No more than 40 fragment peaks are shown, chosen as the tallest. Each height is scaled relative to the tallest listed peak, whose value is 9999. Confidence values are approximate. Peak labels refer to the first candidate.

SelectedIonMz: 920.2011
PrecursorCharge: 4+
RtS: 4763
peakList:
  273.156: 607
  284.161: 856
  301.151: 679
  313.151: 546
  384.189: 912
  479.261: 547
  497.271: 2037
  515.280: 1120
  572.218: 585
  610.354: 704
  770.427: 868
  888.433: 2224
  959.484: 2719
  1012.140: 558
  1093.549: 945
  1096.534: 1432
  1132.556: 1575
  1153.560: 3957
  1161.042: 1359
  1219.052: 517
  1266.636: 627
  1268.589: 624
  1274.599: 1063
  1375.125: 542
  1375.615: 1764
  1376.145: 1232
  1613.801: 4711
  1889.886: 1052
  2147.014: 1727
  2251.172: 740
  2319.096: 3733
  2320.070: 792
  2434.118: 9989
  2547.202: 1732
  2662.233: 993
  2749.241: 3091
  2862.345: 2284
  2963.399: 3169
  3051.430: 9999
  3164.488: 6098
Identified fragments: [(888.433, "y7"), (959.484, "y8"), (1096.534, "y9"), (1153.560, "y10"), (1266.636, "y11"), (1613.801, "y14"), (1889.886, "y16"), (2147.014, "y18"), (2319.096, "y20"), (2434.118, "y21"), (2547.202, "y22"), (2662.233, "y23"), (2749.241, "y24"), (1375.125, "y24^2"), (2862.345, "y25"), (2963.399, "y26"), (301.151, "b4"), (515.280, "b6"), (384.189, "b5-H2O"), (497.271, "b6-H2O"), (610.354, "b7-H2O"), (273.156, "a4")]
Match: ATGATLLSTLSDLN(+0.98)GDEKFEPSYLGHAEEVVQER, good, 90%
Mass error: +0.2 ppm; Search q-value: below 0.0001; Species: Sordaria macrospora; Observed mass: 3676.775 Da; Order not fixed by the main ion series: A1-A4, T5-L6, L7-S8, G15-D16, E17-K18, F19-E20, P21-Y23, E28-R34

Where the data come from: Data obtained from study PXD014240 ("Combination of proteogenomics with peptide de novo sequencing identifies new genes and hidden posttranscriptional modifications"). The sample was obtained from Sordaria macrospora. Recorded for this sample: strain: R19027 (wild type); genotype: wild type; genome: PRJNA391581; material: mycelium; time: 7 days; medium: BMM liquid medium; method: trypsin digestion, pH 8. The sample was digested using trypsin.